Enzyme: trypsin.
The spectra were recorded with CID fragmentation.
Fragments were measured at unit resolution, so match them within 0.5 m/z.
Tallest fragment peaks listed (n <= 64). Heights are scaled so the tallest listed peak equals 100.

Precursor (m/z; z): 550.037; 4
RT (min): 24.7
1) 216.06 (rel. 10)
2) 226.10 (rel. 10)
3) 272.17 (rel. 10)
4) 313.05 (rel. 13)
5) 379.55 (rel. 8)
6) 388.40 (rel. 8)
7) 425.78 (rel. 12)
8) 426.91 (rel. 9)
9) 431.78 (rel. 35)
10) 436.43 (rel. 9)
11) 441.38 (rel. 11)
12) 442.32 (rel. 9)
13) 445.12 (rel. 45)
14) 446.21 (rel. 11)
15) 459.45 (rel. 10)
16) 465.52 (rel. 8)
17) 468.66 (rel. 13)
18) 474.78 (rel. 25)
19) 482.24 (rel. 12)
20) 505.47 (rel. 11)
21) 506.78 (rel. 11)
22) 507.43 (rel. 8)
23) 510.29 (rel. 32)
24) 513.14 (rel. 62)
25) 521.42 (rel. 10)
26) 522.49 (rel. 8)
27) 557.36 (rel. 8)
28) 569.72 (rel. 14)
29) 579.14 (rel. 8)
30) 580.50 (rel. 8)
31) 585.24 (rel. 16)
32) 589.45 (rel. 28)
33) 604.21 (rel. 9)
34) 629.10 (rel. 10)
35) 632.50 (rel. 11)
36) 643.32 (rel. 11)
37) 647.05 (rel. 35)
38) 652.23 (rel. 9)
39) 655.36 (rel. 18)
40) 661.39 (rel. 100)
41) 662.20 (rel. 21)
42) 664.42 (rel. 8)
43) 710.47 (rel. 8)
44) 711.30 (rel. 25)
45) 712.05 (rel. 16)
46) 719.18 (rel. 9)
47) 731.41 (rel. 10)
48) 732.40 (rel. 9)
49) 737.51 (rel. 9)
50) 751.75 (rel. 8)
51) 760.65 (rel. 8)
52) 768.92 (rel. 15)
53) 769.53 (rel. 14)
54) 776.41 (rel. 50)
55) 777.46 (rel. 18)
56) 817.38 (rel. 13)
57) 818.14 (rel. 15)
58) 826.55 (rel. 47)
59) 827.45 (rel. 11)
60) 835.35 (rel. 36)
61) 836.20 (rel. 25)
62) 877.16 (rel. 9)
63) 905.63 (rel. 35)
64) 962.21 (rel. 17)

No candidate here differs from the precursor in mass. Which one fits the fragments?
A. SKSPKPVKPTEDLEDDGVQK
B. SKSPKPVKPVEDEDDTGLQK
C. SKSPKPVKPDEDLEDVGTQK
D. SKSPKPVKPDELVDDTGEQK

SKSPKPVKPVEDEDDTGLQK, option B.

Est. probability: 0.99
Fragment annotation: y6 at 661.39 | b14³⁺ at 513.14 | y7 at 776.41 | b15²⁺ at 826.55 | y4 at 445.12 | y15²⁺ at 835.35 | b12²⁺ at 647.05 | b17²⁺ or y8 at 905.63 | b12³⁺ at 431.78 | b5-H2O at 510.29 | b11²⁺ at 589.45 | b13²⁺ at 711.30 | y6 isotope at 662.20 | y7 isotope at 777.46 | b18²⁺ at 962.21 | b14²⁺ at 768.92 | y4 isotope at 446.21 | y6-H2O at 643.32 | b2 at 216.06 | y13²⁺ at 737.51 | b16²⁺ at 877.16 | b11-H2O²⁺ at 580.50 | y3 at 388.40 | y15³⁺ at 557.36 | y12-H2O²⁺ at 664.42